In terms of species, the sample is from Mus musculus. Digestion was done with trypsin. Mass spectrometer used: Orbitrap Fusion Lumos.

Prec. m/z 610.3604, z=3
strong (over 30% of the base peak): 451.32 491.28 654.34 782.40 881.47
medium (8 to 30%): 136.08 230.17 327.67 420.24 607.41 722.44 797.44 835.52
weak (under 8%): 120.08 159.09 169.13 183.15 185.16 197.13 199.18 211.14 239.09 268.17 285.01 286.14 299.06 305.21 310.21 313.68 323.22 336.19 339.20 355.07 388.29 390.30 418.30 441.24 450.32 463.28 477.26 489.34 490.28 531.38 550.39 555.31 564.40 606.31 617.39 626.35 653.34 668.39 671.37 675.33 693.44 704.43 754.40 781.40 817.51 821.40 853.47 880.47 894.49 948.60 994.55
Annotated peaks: 136.08: imm(Y), 286.14: int. LDG, 305.21: tag ion, 420.24: b(1), 451.32: y(1), 463.28: a(2), 491.28: b(2), 550.39: y(2), 607.41: y(3), 626.35: a(3), 654.34: b(3), 704.43: y(4)-H2O, 722.44: y(4), 754.40: a(4), 782.40: b(4), 817.51: y(5)-H2O, 835.52: y(5), 853.47: a(5), 881.47: b(5), 948.60: y(6), 994.55: b(6)
First choice: [+304.2071]-DAYQVILDGVK[+304.2071]
Match confidence: near certain
Modified residues: a TMTpro tag on the N-terminus and a TMTpro tag on K11
Molecular formula: C71[13C]14H139N15[15N]4O24
Calculated mass: 1828.0591 Da
Mass error: +0.1 ppm
Bond coverage: 10 of 10
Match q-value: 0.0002
From protein: Apoptosis inhibitor 5 (Api5, O35841)
Residues: 26-36
Taxon: Mus musculus
Observed mass: 1828.059 Da
Residues whose order the peaks leave open: none